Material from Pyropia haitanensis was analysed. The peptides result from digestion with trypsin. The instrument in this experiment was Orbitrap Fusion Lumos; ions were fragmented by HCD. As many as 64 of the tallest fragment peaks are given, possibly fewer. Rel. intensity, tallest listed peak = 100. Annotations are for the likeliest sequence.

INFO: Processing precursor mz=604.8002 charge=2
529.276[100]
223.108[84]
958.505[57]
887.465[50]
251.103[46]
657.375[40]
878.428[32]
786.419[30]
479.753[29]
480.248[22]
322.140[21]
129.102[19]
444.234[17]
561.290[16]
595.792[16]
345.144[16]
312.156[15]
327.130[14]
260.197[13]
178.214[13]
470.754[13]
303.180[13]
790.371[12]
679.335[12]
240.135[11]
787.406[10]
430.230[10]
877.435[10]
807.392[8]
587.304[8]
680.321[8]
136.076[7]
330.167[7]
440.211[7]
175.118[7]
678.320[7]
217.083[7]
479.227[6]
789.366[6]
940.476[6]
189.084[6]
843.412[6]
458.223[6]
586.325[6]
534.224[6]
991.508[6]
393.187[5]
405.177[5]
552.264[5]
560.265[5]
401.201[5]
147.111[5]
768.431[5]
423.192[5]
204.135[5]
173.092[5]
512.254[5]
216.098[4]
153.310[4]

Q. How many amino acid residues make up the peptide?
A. 11 amino acid residues.

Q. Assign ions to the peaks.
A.
175.118 → y1
303.180 → y3
529.276 → y5
657.375 → y6
786.419 → y7
887.465 → y8
444.234 → y8^2+
958.505 → y9
479.753 → y9^2+
561.290 → y10^2+
251.103 → b2
322.140 → b3
423.192 → b4
680.321 → b6
512.254 → y5-17
940.476 → y9-18
470.754 → y9-18^2+
405.177 → b4-18
534.224 → b5-18
223.108 → a2
595.792 → parent-18^2+
173.092 → internal AT
430.230 → internal ATEK
136.076 → imm Y

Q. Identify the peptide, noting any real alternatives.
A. SYATEKPEGAR, 0.99

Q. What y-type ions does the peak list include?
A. y1, y3, y5, y6, y7, y8, y9 and y10.

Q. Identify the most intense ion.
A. mz=529.276; ion=y5; description=the last 5 residues (PEGAR), charge 1+

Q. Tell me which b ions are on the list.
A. b2, b3, b4 and b6.

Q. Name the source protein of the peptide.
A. Ribulose bisphosphate carboxylase small subunit (rbcS, Q760T4, Pyropia yezoensis), residues 127 to 137 (other genes whose proteins hold it: 1).